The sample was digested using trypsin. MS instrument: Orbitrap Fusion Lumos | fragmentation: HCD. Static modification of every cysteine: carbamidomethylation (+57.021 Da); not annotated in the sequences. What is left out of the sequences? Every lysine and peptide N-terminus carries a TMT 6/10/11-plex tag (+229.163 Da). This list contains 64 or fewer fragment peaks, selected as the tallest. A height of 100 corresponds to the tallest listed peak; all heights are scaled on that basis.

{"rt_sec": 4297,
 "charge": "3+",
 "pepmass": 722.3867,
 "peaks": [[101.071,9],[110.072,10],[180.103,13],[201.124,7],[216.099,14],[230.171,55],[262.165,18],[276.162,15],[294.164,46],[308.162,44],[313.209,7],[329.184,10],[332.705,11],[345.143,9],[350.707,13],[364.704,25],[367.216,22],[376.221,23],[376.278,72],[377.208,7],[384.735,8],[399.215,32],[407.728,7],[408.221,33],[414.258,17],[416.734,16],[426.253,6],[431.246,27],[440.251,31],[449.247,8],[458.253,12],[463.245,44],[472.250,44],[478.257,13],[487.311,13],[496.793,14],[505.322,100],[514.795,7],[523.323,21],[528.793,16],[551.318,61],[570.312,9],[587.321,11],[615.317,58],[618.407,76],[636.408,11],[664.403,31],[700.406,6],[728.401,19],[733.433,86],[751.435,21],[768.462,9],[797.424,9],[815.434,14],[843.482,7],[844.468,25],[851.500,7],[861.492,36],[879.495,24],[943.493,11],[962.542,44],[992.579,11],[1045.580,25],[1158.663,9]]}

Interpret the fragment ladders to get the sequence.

The precursor ion (m/z 722.3867, charge 3+) has a neutral mass of 2164.138 Da.

From a start of water plus a proton (19.018), the y ions read from the C-terminal end:
y1 376.278: +357.260 = K(+229.16)
y2 505.322: +129.044 = E
y3 618.407: +113.085 = L/I
y4 733.433: +115.026 = D
y5 861.492: +128.059 = Q
y6 962.542: +101.050 = T
Whole peptide (MH+) minus the last y ion: 1202.60 = a gap, not read here

The b ions, taken from the N-terminus, build up from a proton (1.007):
b1 377.208: +376.201 = M(+15.99) with the terminal +229.16
b2 478.257: +101.049 = T
b3 615.317: +137.060 = H
b4 728.401: +113.084 = L/I
b5 815.434: +87.033 = S
b6 943.493: +128.059 = Q

b 943.493 plus y 962.542 differs from the neutral mass plus two protons by 260.12 = perhaps L/I + M(+15.99), or P + Y (order unknown)

So far the sequence reads M[Oxidation]THLSQ<gap 260.12>TQDLEK, with masses in place of the unread parts. Leu and Ile weigh the same, so both are written L.

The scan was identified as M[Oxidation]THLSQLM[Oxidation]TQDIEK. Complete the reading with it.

260.12 = LM[Oxidation] (calculated 260.119)
Calculated mass 2164.127 Da; observed 2164.138 Da.

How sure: secure
Identified fragments:
505.322 → y2+
733.433 → y4+
618.407 → y3+
376.278 → y1+
551.318 → b3-CH4SO+
615.317 → b3+
230.171 → whole tag
308.162 → b3++
472.250 → b6++
962.542 → y6+
463.245 → b6-H2O++
861.492 → y5+
408.221 → b5++
399.215 → b5-H2O++
664.403 → b4-CH4SO+
364.704 → b4++
844.468 → y5-NH3+
1045.580 → y7-CH4SO+
879.495 → b6-CH4SO+
751.435 → b5-CH4SO+
728.401 → b4+
414.258 → b2-CH4SO+
528.793 → b7++
216.099 → internal-SQ
815.434 → b5+
487.311 → y2-H2O+
478.257 → b2+
992.579 → b7-CH4SO+
943.493 → b6+
587.321 → a3+
329.184 → internal-LSQ
110.072 → H immonium
101.071 → Q immonium
345.143 → internal-TQD
1158.663 → y8-CH4SO+
797.424 → b5-H2O+
377.208 → b1+
201.124 → internal-LS
843.482 → y5-H2O+
700.406 → a4+